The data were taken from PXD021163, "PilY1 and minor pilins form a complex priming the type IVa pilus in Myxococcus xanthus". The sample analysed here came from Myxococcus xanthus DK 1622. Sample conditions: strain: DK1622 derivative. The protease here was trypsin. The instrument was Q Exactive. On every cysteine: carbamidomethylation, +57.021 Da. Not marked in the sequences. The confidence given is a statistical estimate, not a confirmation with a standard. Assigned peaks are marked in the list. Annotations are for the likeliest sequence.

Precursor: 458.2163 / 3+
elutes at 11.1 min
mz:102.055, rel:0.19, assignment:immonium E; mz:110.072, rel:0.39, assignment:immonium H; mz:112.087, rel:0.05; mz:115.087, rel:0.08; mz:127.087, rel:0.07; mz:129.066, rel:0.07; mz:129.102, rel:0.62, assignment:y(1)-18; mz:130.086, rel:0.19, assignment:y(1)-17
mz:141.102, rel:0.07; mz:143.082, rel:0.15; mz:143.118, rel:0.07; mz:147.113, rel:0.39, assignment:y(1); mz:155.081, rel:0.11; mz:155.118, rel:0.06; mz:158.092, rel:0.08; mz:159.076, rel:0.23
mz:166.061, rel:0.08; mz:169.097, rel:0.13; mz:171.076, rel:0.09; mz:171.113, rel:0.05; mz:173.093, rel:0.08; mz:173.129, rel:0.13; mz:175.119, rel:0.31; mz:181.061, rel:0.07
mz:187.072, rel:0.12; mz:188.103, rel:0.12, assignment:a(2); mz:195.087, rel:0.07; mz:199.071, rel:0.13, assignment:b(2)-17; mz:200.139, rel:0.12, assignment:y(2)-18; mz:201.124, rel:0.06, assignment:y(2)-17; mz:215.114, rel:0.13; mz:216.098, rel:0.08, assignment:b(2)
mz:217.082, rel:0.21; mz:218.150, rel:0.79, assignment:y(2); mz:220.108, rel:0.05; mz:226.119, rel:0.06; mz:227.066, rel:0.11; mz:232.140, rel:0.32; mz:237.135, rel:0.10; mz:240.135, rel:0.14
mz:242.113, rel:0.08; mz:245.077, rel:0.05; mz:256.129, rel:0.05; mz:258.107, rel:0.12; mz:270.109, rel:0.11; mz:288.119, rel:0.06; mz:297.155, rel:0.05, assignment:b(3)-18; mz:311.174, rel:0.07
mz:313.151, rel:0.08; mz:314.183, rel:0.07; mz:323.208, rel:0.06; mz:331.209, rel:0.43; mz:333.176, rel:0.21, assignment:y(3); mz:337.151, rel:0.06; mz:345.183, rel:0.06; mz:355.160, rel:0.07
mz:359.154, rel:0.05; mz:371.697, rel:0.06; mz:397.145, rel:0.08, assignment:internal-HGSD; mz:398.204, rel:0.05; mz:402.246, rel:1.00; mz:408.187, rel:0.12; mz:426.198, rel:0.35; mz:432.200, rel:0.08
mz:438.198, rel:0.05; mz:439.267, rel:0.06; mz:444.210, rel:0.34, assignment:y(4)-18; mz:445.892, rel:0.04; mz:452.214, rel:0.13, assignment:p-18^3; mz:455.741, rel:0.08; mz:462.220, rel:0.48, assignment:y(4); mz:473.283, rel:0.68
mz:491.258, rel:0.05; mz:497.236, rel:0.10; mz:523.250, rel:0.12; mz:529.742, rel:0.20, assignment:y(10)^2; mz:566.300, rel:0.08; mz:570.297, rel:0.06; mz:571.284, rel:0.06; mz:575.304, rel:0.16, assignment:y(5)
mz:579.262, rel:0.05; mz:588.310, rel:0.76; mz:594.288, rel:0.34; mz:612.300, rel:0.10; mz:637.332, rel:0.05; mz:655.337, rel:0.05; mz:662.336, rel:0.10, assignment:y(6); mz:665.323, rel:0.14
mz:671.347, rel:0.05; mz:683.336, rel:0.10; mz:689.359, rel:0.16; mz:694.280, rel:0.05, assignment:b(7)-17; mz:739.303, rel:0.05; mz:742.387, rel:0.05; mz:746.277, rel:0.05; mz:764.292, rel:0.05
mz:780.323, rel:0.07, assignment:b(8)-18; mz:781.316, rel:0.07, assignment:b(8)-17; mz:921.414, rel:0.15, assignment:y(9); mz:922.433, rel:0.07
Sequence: NTVHGSDSLEN(deam)AK
Posterior probability: 99%
Elemental formula: C55H89N17O24
Calculated monoisotopic mass: 1371.6266 Da
Mass error: +0.3 ppm
Matched intensity: 34%
Bond coverage: 9 of 12
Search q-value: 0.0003
Protein match: Nucleoside diphosphate kinase (ndk, Q1D6I7)
Protein positions: 114-126
Precursor neutral mass: 1371.627 Da
Order not shown by the fragments: N1-T2, G5-D7